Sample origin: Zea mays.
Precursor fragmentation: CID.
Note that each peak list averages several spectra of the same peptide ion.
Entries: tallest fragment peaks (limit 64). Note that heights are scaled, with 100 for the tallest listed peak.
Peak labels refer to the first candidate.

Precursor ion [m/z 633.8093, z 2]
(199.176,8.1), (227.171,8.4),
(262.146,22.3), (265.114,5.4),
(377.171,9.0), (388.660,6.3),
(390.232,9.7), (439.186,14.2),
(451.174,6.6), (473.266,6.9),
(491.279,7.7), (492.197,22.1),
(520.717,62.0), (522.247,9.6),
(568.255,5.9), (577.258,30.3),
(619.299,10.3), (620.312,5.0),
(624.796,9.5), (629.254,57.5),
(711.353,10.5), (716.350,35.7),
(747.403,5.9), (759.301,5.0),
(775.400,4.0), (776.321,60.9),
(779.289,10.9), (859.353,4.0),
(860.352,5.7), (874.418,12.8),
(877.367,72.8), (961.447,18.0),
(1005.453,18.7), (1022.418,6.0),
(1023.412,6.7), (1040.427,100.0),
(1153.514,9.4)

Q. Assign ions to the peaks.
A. y2 (262.15) | y3 (377.17) | y4 (492.20) | y5 (629.25) | y6 (776.32) | y6^2 (388.66) | y7 (877.37) | y7^2 (439.19) | y8 (1040.43) | y8^2 (520.72) | y9 (1153.51) | y9^2 (577.26) | b2 (227.17) | b3 (390.23) | b4 (491.28) | b6 (775.40) | b8 (1005.45) | y6-17 (759.30) | y7-18 (859.35) | y8-18 (1022.42) | y9-18^2 (568.26) | b4-18 (473.27) | a2 (199.18) | a6 (747.40) | p-18^2 (624.80) | YT internal (265.11) | y8-18 iso1 (1023.41)

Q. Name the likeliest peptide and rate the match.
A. IIYTFHDDSR, probability 0.99

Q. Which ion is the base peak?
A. The peak at m/z 1040.427 belongs to y8, i.e. the last 8 residues (YTFHDDSR), charge 1+.

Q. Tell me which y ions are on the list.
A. y2, y3, y4, y5, y6, y7, y8 and y9.

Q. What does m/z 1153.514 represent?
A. At m/z 1153.514 the ion is y9, which denotes the last 9 residues (IYTFHDDSR), charge 1+.